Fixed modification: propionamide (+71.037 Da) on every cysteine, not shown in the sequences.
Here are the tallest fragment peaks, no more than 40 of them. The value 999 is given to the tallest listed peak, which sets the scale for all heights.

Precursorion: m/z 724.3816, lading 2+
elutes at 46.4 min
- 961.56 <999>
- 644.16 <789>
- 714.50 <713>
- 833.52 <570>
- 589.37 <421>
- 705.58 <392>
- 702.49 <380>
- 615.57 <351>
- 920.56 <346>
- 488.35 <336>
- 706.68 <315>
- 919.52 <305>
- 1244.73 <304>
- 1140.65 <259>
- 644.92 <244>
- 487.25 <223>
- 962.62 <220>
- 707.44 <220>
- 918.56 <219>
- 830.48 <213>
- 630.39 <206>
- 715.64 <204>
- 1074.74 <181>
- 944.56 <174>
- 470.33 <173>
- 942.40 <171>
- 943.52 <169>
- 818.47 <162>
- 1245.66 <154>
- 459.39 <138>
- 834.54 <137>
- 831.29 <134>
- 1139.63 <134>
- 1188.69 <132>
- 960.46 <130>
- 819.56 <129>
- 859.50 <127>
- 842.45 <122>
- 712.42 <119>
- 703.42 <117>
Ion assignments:
488.35 → y5
589.37 → y6 +T
702.49 → y7 +L
833.52 → y8 +M
961.56 → y9 +Q
1074.74 → y10 +L
1188.69 → y11 +N
630.39 → y12 2+ +A
487.25 → b5
615.57 → b6 +Q
859.50 → b8 +ML
960.46 → b9 +T
1244.73 → b12 +GNL
944.56 → y9-NH3
842.45 → b8-NH3
459.39 → a5
470.33 → b5-NH3 or y5-H2O
703.42 → y7 iso1
834.54 → y8 iso1
962.62 → y9 iso1
1245.66 → b12 iso1
Leading candidate: STANLQMLTGNLGK (confidence 0.99)
Calculated mass: 1446.7501 Da
Explained intensity: 52%
Bonds covered: 9 of 13
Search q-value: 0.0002
Order not shown by the fragments: S1-T2, G10-L12, G13-K14

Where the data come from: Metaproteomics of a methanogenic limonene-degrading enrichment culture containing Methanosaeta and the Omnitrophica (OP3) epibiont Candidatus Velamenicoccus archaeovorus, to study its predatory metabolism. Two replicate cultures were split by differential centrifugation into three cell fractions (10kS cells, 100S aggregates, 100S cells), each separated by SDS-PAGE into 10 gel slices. Experimental condition: run type: fraction series; organism: Methanosaeta and Candidatus Velamenicoccus archaeovorus (enrichment culture); material: cells; medium: methanogenic medium with limonene as carbon source; extract: 10 000 S pellet (10kS cells); fraction: gel slice 04. Protease used: trypsin. For these measurements the instrument was LTQ Orbitrap Velos and fragmentation was done by CID. The fragment scans are low resolution (about ±0.5 m/z).